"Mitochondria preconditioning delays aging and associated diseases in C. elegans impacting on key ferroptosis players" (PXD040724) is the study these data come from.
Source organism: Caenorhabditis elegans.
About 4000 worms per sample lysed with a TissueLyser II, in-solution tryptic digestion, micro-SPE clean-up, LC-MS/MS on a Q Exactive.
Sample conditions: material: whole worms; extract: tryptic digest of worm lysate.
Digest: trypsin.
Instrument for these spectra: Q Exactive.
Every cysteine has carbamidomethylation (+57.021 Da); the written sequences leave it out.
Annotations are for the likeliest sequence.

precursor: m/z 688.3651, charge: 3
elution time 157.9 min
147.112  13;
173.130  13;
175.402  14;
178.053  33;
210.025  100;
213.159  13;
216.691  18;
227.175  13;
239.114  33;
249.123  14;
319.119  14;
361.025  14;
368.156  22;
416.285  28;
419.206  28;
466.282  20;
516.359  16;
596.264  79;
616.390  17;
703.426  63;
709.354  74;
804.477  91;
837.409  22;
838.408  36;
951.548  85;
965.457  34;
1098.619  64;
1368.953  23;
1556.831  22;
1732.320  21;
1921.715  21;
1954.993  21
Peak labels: y8 = 804.477, y9 = 951.548, b5 = 596.264, b6 = 709.354, y10 = 1098.619, y7 = 703.426, b8 = 965.457, b2 = 239.114, y4 = 416.285, b7^2 = 419.206, b3 = 368.156, b7 = 837.409, int FT = 249.123, y1 = 147.112, int VL = 213.159
Best candidate: THEIDLQQFFTSTVGVLK
Match confidence: very strong
Chemical formula: C94H147N23O29 | Mass error: -0.0 ppm | Explained intensity: 62% | Bonds covered: 11 of 17 | Source protein: 5'-deoxynucleotidase HDDC2 (CELE_F45F2.9, E1B6Q7) | Residues: 147-164 | Organism: Caenorhabditis elegans | Precursor neutral mass: 2062.073 Da